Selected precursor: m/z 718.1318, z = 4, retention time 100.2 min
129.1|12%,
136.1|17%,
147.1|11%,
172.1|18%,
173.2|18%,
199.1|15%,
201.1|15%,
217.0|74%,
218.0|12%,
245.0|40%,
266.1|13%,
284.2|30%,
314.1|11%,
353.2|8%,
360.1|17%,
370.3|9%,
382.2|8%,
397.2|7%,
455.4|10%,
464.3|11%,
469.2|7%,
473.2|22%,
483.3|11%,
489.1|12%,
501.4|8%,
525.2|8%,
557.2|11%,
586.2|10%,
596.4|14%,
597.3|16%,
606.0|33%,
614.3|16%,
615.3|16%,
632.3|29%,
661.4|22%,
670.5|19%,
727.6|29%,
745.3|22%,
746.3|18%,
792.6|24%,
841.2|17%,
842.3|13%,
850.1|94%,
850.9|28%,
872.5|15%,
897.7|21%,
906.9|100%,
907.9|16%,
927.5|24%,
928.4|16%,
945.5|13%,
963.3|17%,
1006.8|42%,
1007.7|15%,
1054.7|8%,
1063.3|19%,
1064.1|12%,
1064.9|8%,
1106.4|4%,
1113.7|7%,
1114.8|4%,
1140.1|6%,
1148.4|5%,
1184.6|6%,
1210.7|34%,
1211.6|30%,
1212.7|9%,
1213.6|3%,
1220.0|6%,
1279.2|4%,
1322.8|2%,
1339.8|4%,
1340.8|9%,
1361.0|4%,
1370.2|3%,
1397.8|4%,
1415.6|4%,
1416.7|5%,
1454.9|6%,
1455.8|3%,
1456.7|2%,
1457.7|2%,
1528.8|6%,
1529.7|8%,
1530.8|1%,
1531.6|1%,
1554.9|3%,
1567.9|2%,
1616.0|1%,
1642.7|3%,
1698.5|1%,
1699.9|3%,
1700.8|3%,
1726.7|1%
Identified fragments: y15++ (906.9) | y14++ (850.1) | a2 (217.0) | y17++ (1006.8) | b2 (245.0) | y10 (1210.7) | y10++ (606.0) | y2 (284.2) | y10 isotope (1211.6) | b7 (632.3) | b10-H2O (927.5) | y13++ (792.6) | b8 (745.3) | b10++ (473.2) | y11++ (670.5) | y18++ or b20++ (1063.3) | y16++ (963.3) | b10-H2O isotope (928.4) | b7-H2O (614.3) | y5-H2O (597.3) | y5 (615.3) | y3++ (199.1) | y7 (872.5) | y2-H2O (266.1) | b10 (945.5) | y1-H2O (129.1) | y1 (147.1) | b6-H2O or y9++ (557.2) | b20-H2O++ or y18-NH3++ (1054.7) | y3 (397.2) | y9 (1113.7) | y12 (1454.9) | y20++ (1148.4) | b14-H2O (1397.8) | y11 (1339.8) | y9 isotope (1114.8) | y12 isotope (1455.8) | y11-NH3 (1322.8)
Best candidate: MITSAAGILSLLDEDEPQLKEFALHK (very strong)
Modified residues: none
Theoretical neutral mass: 2868.4943 Da
Precursor error: +1.3 ppm
Share of listed intensity explained: 62%
Cleavages seen: 18 of 25
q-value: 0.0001
Order not fixed by the main ion series: M1-I2, T3-A6, Q18-L19, K20-E21, F22-A23

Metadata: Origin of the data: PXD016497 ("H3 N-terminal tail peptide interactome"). Origin (species): Xenopus laevis. Experimental condition: material: egg extract; extract: biotinylated H3.3 N-terminal tail peptide pull-down, streptavidin beads. Proteolysis: trypsin. How were the spectra acquired? On Orbitrap Fusion, using HCD. The fragment scans are low resolution (about ±0.5 m/z).